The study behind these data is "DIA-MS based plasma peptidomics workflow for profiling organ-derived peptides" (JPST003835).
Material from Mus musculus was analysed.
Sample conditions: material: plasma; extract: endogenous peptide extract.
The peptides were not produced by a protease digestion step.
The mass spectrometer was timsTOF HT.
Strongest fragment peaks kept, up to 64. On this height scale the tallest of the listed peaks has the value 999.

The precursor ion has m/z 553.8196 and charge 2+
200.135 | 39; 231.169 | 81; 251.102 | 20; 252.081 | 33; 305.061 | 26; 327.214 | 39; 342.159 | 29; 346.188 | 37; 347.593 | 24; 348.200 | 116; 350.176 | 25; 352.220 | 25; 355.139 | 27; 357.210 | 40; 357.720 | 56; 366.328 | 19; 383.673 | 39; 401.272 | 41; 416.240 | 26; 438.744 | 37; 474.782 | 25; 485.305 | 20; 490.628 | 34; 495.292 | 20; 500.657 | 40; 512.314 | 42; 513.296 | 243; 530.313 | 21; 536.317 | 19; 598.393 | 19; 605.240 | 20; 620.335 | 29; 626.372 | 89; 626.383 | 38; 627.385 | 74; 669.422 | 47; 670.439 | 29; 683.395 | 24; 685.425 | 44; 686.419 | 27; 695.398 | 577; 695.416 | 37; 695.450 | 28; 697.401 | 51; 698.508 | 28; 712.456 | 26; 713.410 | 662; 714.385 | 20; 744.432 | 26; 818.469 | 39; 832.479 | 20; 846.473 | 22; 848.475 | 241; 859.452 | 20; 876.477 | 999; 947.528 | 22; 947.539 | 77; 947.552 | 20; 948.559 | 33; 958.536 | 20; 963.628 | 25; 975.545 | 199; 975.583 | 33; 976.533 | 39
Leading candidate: RGIWLSYVL, 99%
Modifications: none
Chemical formula: C54H83N13O12
Theoretical neutral mass: 1105.6284 Da
Explained intensity: 69%
Backbone bonds with an ion: 6 of 8
From protein: ORM1-like protein 3 (Ormdl3, Q9CPZ6)
Residues: 20-28
Taxon: Mus musculus
Matched peaks:
y2	231.17
b3	327.21
b4	513.30
b5	626.37
b6	713.41
b6²⁺	357.21
b7	876.48
b7²⁺	438.74
b8	975.55
b4-H2O	495.29
b6-H2O	695.40
b6-H2O²⁺	348.20
b7-NH3	859.45
a7	848.48
a8	947.55
SY internal	251.10